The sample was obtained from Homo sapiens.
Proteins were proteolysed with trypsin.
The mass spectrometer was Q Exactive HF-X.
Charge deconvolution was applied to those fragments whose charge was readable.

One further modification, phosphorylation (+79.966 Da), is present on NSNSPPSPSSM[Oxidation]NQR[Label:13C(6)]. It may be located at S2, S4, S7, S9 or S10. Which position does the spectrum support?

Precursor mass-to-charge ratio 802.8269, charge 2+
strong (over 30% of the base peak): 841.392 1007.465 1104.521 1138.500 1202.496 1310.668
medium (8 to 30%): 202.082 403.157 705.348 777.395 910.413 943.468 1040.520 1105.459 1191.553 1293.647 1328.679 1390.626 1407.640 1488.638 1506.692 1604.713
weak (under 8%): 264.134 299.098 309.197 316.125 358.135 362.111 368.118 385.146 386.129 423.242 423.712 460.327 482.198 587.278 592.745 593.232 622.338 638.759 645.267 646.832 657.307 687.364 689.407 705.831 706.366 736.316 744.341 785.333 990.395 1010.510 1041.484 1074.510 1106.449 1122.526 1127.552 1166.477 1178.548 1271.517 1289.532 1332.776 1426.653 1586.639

Position of the modification: S7. Written out: NSNSPPS[Phospho]PSSM[Oxidation]NQR[Label:13C(6)]. The ions y6 at 744.341 and y7 at 841.392 fit S7 and not S9. The fragment evidence, b4 at 403.157 and y10 at 1202.496, agrees with S7 but not with S4. Fits S7, not S10: y5 at 657.307, y6 at 744.341 and y7 at 841.392.

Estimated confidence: 0.99
Ion assignments: [(202.082, "b2"), (299.098, "b3-NH3"), (309.197, "y2"), (316.125, "b3"), (362.111, "int PPS[Phospho]"), (385.146, "b4-H2O"), (386.129, "b4-NH3"), (403.157, "b4"), (423.242, "y3"), (482.198, "b5-H2O"), (592.745, "y10-H2O++"), (645.267, "y11++"), (657.307, "y5"), (744.341, "y6"), (777.395, "y7-CH4SO"), (841.392, "y7"), (910.413, "y8-H3PO4"), (1007.465, "y9-H3PO4"), (1104.521, "y10-H3PO4"), (1138.500, "y10-CH4SO"), (1191.553, "y11-H3PO4"), (1202.496, "y10"), (1271.517, "y11-H2O"), (1289.532, "y11")]